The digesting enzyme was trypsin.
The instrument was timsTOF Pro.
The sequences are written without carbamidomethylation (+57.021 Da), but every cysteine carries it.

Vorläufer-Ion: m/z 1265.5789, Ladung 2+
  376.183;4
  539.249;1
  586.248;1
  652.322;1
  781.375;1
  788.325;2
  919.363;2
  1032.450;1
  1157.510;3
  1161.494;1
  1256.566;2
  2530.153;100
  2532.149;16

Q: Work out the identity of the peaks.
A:
| m/z | ion |
|---|---|
| 376.183 | y4+ |
| 539.249 | y5+ |
| 586.248 | b6+ |
| 781.375 | y7+ |
| 788.325 | b8+ |
| 919.363 | b9+ |
| 1032.450 | b10+ |
| 1157.510 | y10+ |
| 1161.494 | b11+ |
| 2530.153 | parent+ |

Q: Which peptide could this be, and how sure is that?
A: LGDNADMAMIELVDFNELYN(deam)GGK
Chance of being right: 0.95

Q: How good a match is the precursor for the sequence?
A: The m/z calculates to 1265.5774, so the error is +1.1 ppm.